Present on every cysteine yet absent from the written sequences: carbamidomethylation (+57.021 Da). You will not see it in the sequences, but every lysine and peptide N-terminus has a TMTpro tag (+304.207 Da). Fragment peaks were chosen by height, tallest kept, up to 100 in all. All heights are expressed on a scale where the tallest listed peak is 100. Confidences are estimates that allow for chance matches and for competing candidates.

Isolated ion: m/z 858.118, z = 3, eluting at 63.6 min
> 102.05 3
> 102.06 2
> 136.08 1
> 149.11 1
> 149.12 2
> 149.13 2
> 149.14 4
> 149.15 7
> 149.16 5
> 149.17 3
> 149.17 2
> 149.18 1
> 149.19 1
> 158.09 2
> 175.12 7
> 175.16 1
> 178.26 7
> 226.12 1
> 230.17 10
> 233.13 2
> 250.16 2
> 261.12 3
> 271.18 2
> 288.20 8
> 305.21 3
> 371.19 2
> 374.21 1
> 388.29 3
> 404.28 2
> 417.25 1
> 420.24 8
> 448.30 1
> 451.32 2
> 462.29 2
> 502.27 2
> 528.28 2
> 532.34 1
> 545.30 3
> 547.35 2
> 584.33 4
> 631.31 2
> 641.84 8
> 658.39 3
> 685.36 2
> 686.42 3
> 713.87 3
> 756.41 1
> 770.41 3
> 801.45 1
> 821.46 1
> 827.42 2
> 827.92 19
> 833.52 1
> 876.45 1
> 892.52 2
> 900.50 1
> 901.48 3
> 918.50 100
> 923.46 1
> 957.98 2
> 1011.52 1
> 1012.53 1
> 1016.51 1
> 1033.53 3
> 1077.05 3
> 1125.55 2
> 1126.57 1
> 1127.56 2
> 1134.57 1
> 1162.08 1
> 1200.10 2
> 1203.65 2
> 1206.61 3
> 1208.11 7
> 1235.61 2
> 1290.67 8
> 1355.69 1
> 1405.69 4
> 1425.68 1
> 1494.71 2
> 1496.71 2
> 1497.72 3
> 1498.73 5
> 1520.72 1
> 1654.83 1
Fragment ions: 102.05 (immonium E) | 136.08 (immonium Y) | 158.09 (y1-NH3) | 175.12 (y1) | 233.13 (int. PY-CO) | 261.12 (int. PY) | 271.18 (y2-NH3) | 288.20 (y2) | 305.21 (whole tag) | 371.19 (int. IQE) | 374.21 (int. PYI) | 417.25 (y3) | 420.24 (b1) | 462.29 (b3^2) | 502.27 (int. PYIQ) | 528.28 (y4-NH3) | 545.30 (y4) | 584.33 (b5^2) | 631.31 (int. PYIQE) | 641.84 (b6^2) | 658.39 (y5) | 685.36 (b7^2) | 713.87 (b8^2) | 770.41 (b9^2) | 827.92 (b10^2) | 876.45 (b11^2) | 900.50 (y7-H2O) | 901.48 (y7-NH3) | 918.50 (y7) | 957.98 (b12^2) | 1016.51 (y8-NH3) | 1033.53 (y8) | 1077.05 (y16^2) | 1203.65 (y10) | 1290.67 (y11) | 1405.69 (y12) | 1520.72 (y13) | 1654.83 (b10)
Likeliest peptide: DAKEDDSGLDPYIQELR
Estimated probability: 0.99
Mods: only the fixed ones | Elemental formula: C99[13C]14H180N24[15N]4O39 | Calculated mass: 2571.3314 Da | Intensity explained: 67% | Bond coverage: 15 of 16 | Protein: Uroporphyrinogen-III synthase (Uros, P51163) | Position in protein: 8-24 | Measured neutral mass: 2571.332 Da | Stretches of unproven order: A2-K3

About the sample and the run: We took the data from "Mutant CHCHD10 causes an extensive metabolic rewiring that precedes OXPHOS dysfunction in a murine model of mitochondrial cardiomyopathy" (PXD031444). Sample from Mus musculus. Conditions of this sample: material: heart. The digesting enzyme was trypsin. The fragmentation method was HCD, and the measurements were made on Orbitrap Fusion Lumos.